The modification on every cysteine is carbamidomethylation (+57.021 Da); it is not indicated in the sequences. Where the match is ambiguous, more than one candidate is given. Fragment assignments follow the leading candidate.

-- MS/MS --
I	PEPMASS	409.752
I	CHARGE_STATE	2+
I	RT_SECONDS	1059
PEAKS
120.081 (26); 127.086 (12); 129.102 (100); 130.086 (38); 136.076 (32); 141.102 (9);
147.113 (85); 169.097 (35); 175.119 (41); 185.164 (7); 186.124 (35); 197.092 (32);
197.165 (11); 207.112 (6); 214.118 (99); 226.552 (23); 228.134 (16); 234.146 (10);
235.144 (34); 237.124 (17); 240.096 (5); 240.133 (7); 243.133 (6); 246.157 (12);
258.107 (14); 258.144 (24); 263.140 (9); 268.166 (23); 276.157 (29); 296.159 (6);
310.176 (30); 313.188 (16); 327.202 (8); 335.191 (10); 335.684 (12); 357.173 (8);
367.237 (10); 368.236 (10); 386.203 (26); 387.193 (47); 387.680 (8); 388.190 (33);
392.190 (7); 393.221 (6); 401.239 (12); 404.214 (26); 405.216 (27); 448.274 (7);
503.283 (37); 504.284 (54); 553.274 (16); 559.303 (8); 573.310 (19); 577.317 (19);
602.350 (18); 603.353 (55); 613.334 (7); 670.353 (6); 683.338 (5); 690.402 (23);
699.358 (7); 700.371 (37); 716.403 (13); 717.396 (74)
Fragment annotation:
129.10 → y1-H2O+
130.09 → y1-NH3+
147.11 → y1+
234.15 → y2+
335.19 → y3+
401.24 → p-NH3++
448.27 → y4+
559.30 → y5-H2O+
577.32 → y5+
690.40 → y6+
Best match: KIELTSK [80%]; or KITTVEK [10%]
More than one sequence is compatible with the scan.
Observed mass: 817.489 Da
Further peaks fit a co-eluting peptide: VNVVQEK, charge 2, m/z 408.23; its peaks: b2+ 214.12, y2+ 276.16, b3+ 313.19, y3+ 404.21, y4+ 503.28, y5+ 602.35

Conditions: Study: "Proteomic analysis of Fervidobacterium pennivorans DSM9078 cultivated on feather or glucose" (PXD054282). Species of origin: Fervidobacterium pennivorans DSM 9078. Sample conditions: strain: DSM 9078; genome: CP003260. Peptides were produced with trypsin as the protease. Spectra were acquired on Orbitrap Exploris 480.